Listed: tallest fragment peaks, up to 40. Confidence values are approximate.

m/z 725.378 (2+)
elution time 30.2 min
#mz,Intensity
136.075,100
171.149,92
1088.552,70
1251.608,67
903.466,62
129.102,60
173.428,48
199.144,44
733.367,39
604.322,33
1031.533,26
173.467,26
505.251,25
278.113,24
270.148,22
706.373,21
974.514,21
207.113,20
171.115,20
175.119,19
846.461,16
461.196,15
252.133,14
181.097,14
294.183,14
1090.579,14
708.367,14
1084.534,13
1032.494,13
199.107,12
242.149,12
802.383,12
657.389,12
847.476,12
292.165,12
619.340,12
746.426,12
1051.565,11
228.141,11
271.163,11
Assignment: VVYGGAGLEVGSWR
Estimated confidence: 99%
Not ruled out: none close
Modifications: none; Theoretical neutral mass: 1448.7412 Da; Taxon: Fusobacterium nucleatum; Stretches of unproven order: G11-W13
Fragment matches: 136.075 -> immonium Y, 171.149 -> a(2), 175.119 -> y(1), 199.144 -> b(2), 242.149 -> internal-AGL, 278.113 -> internal-YGG, 505.251 -> y(4), 604.322 -> y(5), 733.367 -> y(6), 846.461 -> y(7), 903.466 -> y(8), 974.514 -> y(9), 1031.533 -> y(10), 1088.552 -> y(11), 1251.608 -> y(12)

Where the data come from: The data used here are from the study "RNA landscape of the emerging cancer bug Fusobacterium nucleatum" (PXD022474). Sample species: Fusobacterium nucleatum subsp. nucleatum ATCC 23726. Conditions of this sample: strain: ATCC 23726. Proteins were digested with trypsin. These are HCD spectra acquired on Orbitrap Fusion.